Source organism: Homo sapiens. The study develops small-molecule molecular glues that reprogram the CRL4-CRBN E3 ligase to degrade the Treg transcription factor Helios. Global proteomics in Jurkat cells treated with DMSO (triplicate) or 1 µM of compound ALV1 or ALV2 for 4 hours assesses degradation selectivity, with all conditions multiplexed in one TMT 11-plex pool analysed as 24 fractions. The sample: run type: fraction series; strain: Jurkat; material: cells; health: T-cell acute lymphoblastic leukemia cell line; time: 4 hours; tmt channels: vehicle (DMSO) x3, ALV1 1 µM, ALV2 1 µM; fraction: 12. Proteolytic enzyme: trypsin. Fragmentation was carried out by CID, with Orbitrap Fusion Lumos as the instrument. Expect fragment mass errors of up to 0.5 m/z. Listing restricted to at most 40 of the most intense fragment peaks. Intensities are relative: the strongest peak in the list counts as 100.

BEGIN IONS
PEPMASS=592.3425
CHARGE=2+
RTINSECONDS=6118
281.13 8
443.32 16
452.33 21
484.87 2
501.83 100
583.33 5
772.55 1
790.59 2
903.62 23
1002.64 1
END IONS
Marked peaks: 281.13 [y2 +VY]; 790.59 [b6]; 903.62 [b7 +I]; 1002.64 [b8 +V]; 772.55 [b6-H2O]; 583.33 [parent-H2O++]
Proposed peptide: [+229.1629]-TVTSATIVY
Estimated probability: 0.90
Could also be: -
Molecular formula: C51[13C]4H91N10[15N]O17 | Calculated monoisotopic mass: 1182.6699 Da | Precursor error: +0.5 ppm | Share of listed intensity explained: 22% | From protein: Regulator of nonsense transcripts 1 (UPF1, Q92900) | Residues: 510-518 | Organism: Homo sapiens | Observed mass: 1182.670 Da | Residues whose order the peaks leave open: T1-T6